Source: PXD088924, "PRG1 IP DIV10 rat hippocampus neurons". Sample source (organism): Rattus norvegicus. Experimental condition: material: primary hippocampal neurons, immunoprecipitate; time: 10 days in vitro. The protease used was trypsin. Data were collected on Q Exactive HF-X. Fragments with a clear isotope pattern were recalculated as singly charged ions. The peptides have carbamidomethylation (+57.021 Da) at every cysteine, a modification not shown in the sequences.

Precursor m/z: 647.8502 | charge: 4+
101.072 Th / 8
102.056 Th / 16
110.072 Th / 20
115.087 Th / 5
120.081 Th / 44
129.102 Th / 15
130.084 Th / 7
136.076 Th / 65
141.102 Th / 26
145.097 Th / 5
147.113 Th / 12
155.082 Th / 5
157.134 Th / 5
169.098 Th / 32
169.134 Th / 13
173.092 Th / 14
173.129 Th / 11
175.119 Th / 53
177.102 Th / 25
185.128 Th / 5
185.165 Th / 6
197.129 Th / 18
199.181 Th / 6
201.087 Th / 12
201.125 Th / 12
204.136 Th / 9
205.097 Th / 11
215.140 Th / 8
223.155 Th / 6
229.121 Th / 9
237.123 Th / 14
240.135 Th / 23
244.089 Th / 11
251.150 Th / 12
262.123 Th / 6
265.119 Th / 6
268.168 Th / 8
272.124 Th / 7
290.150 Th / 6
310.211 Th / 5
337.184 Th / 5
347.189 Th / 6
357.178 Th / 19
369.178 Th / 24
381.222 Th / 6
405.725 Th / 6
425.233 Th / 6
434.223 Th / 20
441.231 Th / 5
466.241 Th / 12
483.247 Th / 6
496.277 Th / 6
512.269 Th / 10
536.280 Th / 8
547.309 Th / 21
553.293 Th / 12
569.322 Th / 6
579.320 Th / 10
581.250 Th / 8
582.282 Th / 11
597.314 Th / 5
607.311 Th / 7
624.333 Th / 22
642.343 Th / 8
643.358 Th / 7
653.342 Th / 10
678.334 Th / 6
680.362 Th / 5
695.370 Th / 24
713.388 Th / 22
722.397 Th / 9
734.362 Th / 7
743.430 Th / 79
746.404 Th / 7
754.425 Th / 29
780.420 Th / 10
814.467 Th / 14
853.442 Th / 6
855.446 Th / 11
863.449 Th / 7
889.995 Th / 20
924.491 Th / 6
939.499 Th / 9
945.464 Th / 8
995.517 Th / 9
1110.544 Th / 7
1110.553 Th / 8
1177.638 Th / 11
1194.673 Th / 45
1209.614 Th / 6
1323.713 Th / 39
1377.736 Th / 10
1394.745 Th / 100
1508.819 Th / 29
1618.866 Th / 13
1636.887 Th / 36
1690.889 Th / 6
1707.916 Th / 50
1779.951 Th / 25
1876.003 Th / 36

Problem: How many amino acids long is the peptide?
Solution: It has 24 residues.

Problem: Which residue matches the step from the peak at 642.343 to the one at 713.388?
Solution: Spacing 71.045 -> alanine (A), residue mass 71.037.

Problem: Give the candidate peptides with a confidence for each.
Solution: QDLLTAAPAAEIAEGLNLHTIRDR, high, 99%

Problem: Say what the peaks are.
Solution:
a1	101.072
imm(E)	102.056
imm(H)	110.072
internal AP-CO	141.102
internal TA-CO	145.097
internal TA-H2O	155.082
internal IA-CO	157.134
internal AP	169.098
internal TA	173.092
y1	175.119
internal IA	185.128
internal LT-H2O	197.129
internal AE	201.087
internal DL-CO	201.125
internal LT	215.140
internal LH-CO	223.155
internal DL	229.121
internal AAP	240.135
b2	244.089
internal LH	251.150
internal AAE	272.124
y2	290.150
b3	357.178
internal PAAE	369.178
internal NLHT	466.241
b5-H2O	553.293
y9^2	569.322
b6-H2O	624.333
b6	642.343
precursor-H2O^4	643.358
y11-H2O^2	653.342
b7-H2O	695.370
b7	713.388
y13^2	754.425
y6-NH3	780.420
b9-H2O	863.449
y16^2	889.995
y10-NH3	1177.638
y10	1194.673
y11	1323.713
y12-NH3	1377.736
y12	1394.745
y14-H2O	1618.866
y14	1636.887
y15-NH3	1690.889
y15	1707.916
y17	1876.003

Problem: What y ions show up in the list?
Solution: y1, y2, y9, y10, y11, y12, y13, y14, y15, y16 and y17.

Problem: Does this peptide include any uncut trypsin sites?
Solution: 1, C-terminal to R22.